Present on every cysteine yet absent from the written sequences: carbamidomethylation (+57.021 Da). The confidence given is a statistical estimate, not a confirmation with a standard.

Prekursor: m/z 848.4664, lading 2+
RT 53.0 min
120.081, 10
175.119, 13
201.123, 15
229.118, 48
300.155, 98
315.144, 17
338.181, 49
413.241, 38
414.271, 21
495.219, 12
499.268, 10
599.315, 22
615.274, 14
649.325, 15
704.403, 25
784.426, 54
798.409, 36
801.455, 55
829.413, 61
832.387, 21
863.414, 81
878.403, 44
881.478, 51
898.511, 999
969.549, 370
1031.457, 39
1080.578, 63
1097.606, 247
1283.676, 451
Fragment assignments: 175.119 y1 +R, 704.403 y6, 801.455 y7 +P, 898.511 y8 +P, 969.549 y9 +A, 1097.606 y10 +Q, 1283.676 y11 +W, 229.118 b2 +DI, 300.155 b3 +A, 413.241 b4 +I, 599.315 b5 +W, 798.409 b7 +QA, 784.426 y7-NH3, 881.478 y8-NH3, 1080.578 y10-NH3, 201.123 a2, 315.144 internal WQ, 499.268 internal AIWQ, 120.081 immonium F
Call: DIAIWQAPPPAFLTR (99%)
Mods: none; Theoretical neutral mass: 1694.9144 Da; Explained intensity: 88%; Backbone bonds with an ion: 9 of 14; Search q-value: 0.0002; Source protein: Anaphase-promoting complex subunit 4 WD40 domain-containing protein (PPAR00522_LOCUS9821, A0A7S0YD14); Neutral mass: 1694.918 Da

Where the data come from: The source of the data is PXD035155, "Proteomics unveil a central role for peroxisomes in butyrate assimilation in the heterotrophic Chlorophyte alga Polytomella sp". The material is from Polytomella sp. SAG 198.80. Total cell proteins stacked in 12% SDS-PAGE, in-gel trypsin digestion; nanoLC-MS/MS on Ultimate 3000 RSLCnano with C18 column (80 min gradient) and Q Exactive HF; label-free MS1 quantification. Sample conditions: strain: SAG 198.80; material: cells; medium: HAP medium with acetate (1 gC/L); time: exponential growth phase. Cleavage enzyme: trypsin. Run on Q Exactive HF.